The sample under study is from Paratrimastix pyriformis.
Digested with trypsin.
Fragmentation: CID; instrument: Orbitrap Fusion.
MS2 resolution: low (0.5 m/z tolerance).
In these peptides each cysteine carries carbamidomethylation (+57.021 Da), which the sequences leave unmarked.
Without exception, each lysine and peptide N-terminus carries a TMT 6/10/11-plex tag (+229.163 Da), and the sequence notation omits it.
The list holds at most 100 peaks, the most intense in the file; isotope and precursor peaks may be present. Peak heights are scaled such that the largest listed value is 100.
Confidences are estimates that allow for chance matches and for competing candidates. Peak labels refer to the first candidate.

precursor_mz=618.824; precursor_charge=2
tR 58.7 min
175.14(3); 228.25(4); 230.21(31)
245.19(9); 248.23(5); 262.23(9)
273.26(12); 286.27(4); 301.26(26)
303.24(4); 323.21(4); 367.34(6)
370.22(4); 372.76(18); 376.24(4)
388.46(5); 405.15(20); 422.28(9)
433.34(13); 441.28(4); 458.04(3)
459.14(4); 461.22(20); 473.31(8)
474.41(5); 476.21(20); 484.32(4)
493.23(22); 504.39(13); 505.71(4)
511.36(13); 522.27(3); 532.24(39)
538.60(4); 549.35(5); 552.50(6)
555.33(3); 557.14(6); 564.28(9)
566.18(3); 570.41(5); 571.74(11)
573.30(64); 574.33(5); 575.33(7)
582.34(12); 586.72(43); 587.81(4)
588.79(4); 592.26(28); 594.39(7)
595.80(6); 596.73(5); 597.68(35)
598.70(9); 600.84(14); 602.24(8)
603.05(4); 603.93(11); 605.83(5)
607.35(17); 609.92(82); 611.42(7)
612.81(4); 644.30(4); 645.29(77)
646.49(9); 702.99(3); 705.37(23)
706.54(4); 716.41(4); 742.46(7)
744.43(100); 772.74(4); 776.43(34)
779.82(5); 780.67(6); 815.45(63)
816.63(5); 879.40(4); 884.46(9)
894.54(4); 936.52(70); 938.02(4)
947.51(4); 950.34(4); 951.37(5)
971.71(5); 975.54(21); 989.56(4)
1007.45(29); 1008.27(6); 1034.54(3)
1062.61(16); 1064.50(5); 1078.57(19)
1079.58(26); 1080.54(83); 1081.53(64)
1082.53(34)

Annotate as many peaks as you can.
b5+ 744.43, precursor-H2O++ 609.92, b4+ 645.29, y8+ 936.52, b6+ 815.45, b3+ 532.24, y7+ 776.43, y5+ 592.26, b1+ 301.26, y6+ 705.37, y4+ 493.23, b7+ 975.54, b2+ 461.22, y4-NH3+ 476.21, y3-NH3+ 405.15, b8+ 1062.61, a3+ 504.39, a2+ 433.34, a1+ 273.26, y2+ 262.23, y2-NH3+ 245.19, y3+ 422.28, b4+ isotope 646.49, y5-NH3+ 575.33, b6+ isotope 816.63, a5+ 716.41, y6+ isotope 706.54, a7+ 947.51, a8+ 1034.54, y1+ 175.14

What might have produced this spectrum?
1. ACALVACSR (99%)

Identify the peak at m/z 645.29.
The m/z 645.29 peak is b4+, meaning the first 4 residues (ACAL), charge 1+.